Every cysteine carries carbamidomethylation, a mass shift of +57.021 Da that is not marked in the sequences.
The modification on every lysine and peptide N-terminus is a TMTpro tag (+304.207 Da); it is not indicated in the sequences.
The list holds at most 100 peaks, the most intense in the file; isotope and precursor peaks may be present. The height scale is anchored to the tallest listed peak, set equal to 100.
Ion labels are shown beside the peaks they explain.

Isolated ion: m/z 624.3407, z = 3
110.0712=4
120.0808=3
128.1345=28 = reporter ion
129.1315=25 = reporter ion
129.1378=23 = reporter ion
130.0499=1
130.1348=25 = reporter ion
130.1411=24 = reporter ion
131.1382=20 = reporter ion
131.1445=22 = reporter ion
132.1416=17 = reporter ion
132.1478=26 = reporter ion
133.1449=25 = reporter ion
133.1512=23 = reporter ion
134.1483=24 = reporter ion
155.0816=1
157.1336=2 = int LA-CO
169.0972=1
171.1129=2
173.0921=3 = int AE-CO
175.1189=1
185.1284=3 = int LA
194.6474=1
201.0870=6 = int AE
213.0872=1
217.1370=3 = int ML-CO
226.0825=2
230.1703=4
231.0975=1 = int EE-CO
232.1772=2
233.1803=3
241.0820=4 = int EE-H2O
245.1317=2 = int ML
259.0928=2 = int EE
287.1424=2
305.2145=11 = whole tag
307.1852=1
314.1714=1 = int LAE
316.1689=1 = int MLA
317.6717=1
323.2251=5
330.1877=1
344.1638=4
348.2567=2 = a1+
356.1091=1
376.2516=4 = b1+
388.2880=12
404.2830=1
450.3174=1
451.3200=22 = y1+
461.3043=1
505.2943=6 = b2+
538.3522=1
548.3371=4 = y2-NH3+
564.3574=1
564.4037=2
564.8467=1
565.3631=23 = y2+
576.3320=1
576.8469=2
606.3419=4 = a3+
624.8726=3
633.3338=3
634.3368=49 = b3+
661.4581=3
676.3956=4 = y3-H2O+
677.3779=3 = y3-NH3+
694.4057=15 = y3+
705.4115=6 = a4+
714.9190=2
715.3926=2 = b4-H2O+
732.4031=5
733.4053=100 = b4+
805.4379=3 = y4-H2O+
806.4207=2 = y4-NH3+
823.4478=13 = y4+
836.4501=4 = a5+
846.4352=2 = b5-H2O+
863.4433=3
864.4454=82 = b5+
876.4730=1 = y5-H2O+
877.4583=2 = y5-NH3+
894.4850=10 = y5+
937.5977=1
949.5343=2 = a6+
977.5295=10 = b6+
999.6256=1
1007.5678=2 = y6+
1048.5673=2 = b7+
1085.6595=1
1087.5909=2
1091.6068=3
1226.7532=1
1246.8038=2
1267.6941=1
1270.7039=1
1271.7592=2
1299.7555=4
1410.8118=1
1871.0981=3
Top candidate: AEEVMLAEENK
Posterior probability: 99%
Modifications: only the fixed ones | Elemental formula: C68[13C]14H137N15[15N]4O27S | Calculated monoisotopic mass: 1870.0003 Da | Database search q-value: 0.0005 | Protein: Voltage-dependent R-type calcium channel subunit alpha-1E (Cacna1e, Q07652) | Taxon: Rattus norvegicus | Observed mass: 1870.000 Da | Order not shown by the fragments: none

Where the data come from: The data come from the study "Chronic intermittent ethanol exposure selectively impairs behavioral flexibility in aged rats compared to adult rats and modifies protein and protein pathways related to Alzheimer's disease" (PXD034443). In terms of species, the sample is from Rattus norvegicus. Experimental condition: material: hippocampus; time: aged (70 weeks old at start); tmt mix: ethanol gavage and water gavage rats; fraction: 13. Digested with trypsin. Analysis was carried out on Q Exactive HF.